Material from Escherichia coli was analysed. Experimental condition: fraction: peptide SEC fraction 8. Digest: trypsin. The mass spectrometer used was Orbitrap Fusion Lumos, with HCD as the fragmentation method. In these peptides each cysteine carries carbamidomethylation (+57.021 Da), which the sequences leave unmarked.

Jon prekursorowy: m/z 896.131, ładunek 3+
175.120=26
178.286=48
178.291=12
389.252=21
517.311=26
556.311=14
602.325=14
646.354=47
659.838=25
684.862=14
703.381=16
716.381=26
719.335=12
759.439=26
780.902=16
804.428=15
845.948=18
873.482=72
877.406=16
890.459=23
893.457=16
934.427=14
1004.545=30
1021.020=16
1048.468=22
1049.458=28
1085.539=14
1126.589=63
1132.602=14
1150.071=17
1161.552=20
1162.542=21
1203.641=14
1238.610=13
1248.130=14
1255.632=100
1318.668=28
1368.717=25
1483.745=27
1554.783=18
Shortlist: {"DKLAQFTSLQADLEN[Ammonia-loss]GVNLEQTIR": "70%"}
Precursor neutral mass: 2685.371 Da
Peak assignments: 175.120 -> y1 | 389.252 -> y3 | 517.311 -> y4 | 556.311 -> b5 | 602.325 -> b11^2+ | 646.354 -> y5 | 659.838 -> b12^2+ | 684.862 -> y12^2+ | 703.381 -> b6 | 716.381 -> b13^2+ | 759.439 -> y6 | 780.902 -> b14^2+ | 804.428 -> b7 | 873.482 -> y7 | 890.459 -> p-17^3+ | 1004.545 -> b9 | 1021.020 -> b19^2+ | 1085.539 -> b20^2+ | 1126.589 -> y10 | 1132.602 -> b10 | 1203.641 -> b11 | 1238.610 -> y11-17 | 1248.130 -> b23-17^2+ | 1255.632 -> y11 | 1318.668 -> b12 | 1368.717 -> y12 | 1483.745 -> y13 | 1554.783 -> y14